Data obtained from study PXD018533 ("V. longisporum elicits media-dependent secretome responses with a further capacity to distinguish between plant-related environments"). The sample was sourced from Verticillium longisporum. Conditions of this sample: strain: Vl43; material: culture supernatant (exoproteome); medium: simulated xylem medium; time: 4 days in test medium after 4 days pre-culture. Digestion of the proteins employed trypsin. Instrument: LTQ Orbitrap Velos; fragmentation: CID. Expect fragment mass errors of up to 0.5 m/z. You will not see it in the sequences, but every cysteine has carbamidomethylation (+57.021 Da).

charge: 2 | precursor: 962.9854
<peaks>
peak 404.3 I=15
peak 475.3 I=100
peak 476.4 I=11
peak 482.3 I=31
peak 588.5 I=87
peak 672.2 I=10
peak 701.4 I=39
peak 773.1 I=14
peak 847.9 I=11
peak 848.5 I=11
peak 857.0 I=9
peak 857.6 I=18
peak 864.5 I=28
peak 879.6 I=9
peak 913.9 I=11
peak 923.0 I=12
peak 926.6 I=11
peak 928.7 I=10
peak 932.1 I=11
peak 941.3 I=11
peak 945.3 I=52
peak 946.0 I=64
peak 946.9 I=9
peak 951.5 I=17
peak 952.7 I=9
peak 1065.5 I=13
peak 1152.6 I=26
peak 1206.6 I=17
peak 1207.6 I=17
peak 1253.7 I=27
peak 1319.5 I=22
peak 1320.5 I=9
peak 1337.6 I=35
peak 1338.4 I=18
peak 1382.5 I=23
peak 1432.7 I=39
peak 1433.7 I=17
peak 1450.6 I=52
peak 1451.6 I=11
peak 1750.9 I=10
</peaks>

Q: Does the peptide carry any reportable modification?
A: Negative.

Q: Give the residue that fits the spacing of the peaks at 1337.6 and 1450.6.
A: The residue matching the gap of 113.0 is leucine or isoleucine (L/I), residue mass 113.1.

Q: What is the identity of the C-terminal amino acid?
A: Arginine, i.e. R.

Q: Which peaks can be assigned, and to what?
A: y3 = 404.3, y4 = 475.3, y5 = 588.5, y6 = 701.4, y7 = 864.5, y8 = 951.5, y9 = 1065.5, y10 = 1152.6, y11 = 1253.7, y12 = 1382.5, y15++ = 857.0, y16++ = 913.9, b6 = 672.2, b12 = 1337.6, b13 = 1450.6, b16 = 1750.9, y15-H2O++ = 847.9, b11-H2O = 1206.6, b12-H2O = 1319.5, b13-H2O = 1432.7, y4 13C = 476.4, b12-H2O 13C = 1320.5, b13-H2O 13C = 1433.7, b13 13C = 1451.6

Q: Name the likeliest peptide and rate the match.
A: {"VLQTTETSNSYIIANDR": "99%"}

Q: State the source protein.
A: rhamnogalacturonan endolyase (BN1708_013672, A0A0G4LN21), residues 21 to 37 (not unique: other genes encoding it, 4).

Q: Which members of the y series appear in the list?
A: y3, y4, y5, y6, y7, y8, y9, y10, y11, y12, y15 and y16.